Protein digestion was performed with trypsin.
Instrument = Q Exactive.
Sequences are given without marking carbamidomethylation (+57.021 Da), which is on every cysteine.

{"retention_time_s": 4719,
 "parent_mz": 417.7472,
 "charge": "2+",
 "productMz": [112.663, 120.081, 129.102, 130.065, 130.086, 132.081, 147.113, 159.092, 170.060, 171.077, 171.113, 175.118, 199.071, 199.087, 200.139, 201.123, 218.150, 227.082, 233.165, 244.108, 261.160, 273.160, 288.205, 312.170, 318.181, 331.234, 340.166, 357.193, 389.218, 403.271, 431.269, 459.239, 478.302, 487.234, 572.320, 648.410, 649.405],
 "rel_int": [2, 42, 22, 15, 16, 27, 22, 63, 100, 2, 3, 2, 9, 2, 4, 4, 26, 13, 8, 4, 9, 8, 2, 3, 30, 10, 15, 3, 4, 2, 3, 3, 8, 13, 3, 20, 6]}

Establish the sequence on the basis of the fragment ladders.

The uncharged mass of the precursor at m/z 417.7472 (2+) is 833.480 Da.

y-ion series, C-terminus onward, starting at 19.018 (water plus a proton):
y1 147.113: +128.095 = K
y2 218.150: +71.037 = A
y3 331.234: +113.084 = L/I
y4 478.302: +147.068 = F
y6 648.410: +170.108 = a mass that would fit A + V, or G + L/I
Intact peptide (MH+) less the final y ion: 186.08 = W

b series, N-terminal end first, starting from the mass of a proton (1.007):
b2 244.108: +243.101 = a mass that would fit D + Q, or E + N, or G + W
b3 357.193: +113.085 = L/I

b 244.108 plus y 648.410 differs from the neutral mass plus two protons by 57.02 = G

Spectrum assigned to WGLFIAK (calc. 833.480 Da). The mass differences alone cannot distinguish L from I.

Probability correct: 99%
Peaks accounted for: 120.081: imm(F), 129.102: y1-H2O, 130.086: y1-NH3, 147.113: y1, 159.092: imm(W), 171.113: int(GL), 200.139: y2-H2O, 201.123: y2-NH3, 218.150: y2, 233.165: int(LF-CO), 244.108: b2, 261.160: int(LF), 318.181: int(GLF), 331.234: y3, 357.193: b3, 431.269: int(GLFI), 478.302: y4, 648.410: y6